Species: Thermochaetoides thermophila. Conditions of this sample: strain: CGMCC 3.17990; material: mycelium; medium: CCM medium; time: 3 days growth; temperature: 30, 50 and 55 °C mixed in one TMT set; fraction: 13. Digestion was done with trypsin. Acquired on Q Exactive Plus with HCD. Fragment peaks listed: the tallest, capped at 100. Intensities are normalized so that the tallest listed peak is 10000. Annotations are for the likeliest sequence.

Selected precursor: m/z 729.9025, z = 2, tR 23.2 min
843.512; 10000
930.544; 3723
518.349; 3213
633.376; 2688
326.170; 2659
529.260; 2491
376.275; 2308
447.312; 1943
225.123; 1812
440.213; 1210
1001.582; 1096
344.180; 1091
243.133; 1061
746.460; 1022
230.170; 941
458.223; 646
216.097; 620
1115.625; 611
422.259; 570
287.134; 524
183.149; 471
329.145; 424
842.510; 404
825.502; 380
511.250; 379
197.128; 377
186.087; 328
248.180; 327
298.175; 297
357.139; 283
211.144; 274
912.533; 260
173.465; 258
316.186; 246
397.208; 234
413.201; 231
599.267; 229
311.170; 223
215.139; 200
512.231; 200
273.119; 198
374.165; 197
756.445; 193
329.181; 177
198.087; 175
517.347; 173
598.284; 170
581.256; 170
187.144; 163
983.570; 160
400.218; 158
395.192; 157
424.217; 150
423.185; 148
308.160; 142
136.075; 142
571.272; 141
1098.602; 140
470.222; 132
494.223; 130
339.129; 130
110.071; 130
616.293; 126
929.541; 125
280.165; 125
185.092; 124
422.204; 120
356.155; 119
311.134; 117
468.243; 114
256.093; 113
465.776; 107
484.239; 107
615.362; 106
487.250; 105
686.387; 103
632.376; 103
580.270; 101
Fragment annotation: 376.275: y1, 447.312: y2, 518.349: y3, 633.376: y4, 746.460: y5, 843.512: y6, 422.259: y6++, 930.544: y7, 465.776: y7++, 1001.582: y8, 1115.625: y9, 243.133: b2, 344.180: b3, 458.223: b4, 529.260: b5, 616.293: b6, 615.362: y4-H2O, 825.502: y6-H2O, 912.533: y7-H2O, 983.570: y8-H2O, 1098.602: y9-NH3, 225.123: b2-H2O, 326.170: b3-H2O, 440.213: b4-H2O, 511.250: b5-H2O, 512.231: b5-NH3, 598.284: b6-H2O, 599.267: b6-NH3, 215.139: a2, 316.186: a3, 183.149: int PL-CO, 185.092: int SP, 186.087: int NA, 198.087: int TN-H2O, 211.144: int PL, 216.097: int TN, 273.119: int NAS, 280.165: int SPL-H2O, 287.134: int TNA, 298.175: int SPL, 311.170: int LTN-H2O, 329.181: int LTN, 374.165: int TNAS, 397.208: int PLDA, 400.218: int LTNA, 413.201: int SPLD, 468.243: int PLDAA, 230.170: tag ion
Potential peptides:
1. (+42.01)-SLTNASPLDAAK(+229.16), 99%
Calculated mass: 1457.7929 Da
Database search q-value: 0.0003
Organism: Chaetomium thermophilum
Residues the ladder does not order: S1-L2